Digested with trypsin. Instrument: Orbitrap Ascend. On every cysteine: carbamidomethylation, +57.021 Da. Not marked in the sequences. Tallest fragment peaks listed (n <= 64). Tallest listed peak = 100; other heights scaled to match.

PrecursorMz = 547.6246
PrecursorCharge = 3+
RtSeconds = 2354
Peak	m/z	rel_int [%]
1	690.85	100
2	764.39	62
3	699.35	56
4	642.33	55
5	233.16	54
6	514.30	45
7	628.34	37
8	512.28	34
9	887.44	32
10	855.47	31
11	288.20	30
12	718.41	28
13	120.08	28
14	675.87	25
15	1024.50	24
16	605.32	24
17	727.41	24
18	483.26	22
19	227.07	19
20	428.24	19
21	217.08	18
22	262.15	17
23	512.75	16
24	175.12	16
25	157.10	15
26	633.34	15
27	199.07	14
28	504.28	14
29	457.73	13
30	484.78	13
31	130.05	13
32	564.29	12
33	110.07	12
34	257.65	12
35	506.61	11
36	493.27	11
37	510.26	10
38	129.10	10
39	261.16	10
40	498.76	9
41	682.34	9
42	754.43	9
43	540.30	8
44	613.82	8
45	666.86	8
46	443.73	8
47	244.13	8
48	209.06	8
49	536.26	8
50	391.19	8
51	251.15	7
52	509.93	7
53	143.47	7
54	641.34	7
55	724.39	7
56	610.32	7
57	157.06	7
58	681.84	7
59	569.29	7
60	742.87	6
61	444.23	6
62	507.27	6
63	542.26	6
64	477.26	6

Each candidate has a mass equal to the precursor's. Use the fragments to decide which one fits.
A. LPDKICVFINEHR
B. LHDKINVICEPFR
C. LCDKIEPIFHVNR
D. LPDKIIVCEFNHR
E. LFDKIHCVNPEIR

Choice E, LFDKIHCVNPEIR. Counting the matched b and y ions gives 2 for A, 3 for B, 2 for C, 2 for D and 19 for E.

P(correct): 99%
Peak annotations: 110.07 [imm. H], 120.08 [imm. F], 175.12 [y1], 233.16 [a2], 244.13 [b4-NH3^2], 251.15 [internal IH], 257.65 [y4^2], 261.16 [b2], 288.20 [y2], 391.19 [internal FDK], 457.73 [b7^2], 504.28 [b4], 507.27 [b8^2], 509.93 [y12^3], 510.26 [y12^3 isotope], 512.75 [y8^2], 514.30 [y4], 564.29 [b9^2], 569.29 [y9^2], 628.34 [y5], 633.34 [y10^2], 682.34 [y11-NH3^2], 690.85 [y11^2], 727.41 [y6], 754.43 [b6], 764.39 [y12^2], 887.44 [y7], 1024.50 [y8]